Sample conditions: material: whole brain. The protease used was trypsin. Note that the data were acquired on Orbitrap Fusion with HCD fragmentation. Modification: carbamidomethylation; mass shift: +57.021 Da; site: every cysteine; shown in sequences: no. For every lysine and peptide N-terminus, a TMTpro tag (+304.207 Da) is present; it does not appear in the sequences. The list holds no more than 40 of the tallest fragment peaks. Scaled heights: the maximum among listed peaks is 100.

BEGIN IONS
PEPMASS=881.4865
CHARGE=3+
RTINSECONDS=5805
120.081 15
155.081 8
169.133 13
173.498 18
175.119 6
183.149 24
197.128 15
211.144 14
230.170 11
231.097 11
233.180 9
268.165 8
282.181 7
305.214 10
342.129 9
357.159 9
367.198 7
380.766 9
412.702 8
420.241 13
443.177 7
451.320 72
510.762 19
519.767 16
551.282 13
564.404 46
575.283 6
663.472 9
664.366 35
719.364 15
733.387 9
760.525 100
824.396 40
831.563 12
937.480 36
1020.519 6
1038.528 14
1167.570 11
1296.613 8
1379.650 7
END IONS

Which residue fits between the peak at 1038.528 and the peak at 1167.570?
The gap comes to 129.042. The residue that fits is glutamate (E), residue mass 129.043.

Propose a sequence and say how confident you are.
DMLCITEETFGPLAPVIK (0.99)

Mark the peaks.
120.081 is imm F; 155.081 is internal GP; 169.133 is internal PV-28; 183.149 is internal PL-28; 197.128 is internal PV; 211.144 is internal PL; 231.097 is internal TE; 268.165 is internal GPL; 282.181 is internal PLA; 305.214 is tag ion; 380.766 is y4^2; 420.241 is b1; 451.320 is y1; 551.282 is b2; 564.404 is y2; 663.472 is y3; 664.366 is b3; 760.525 is y4; 824.396 is b4; 831.563 is y5; 937.480 is b5; 1020.519 is b6-18; 1038.528 is b6; 1167.570 is b7; 1296.613 is b8; 1379.650 is b9-18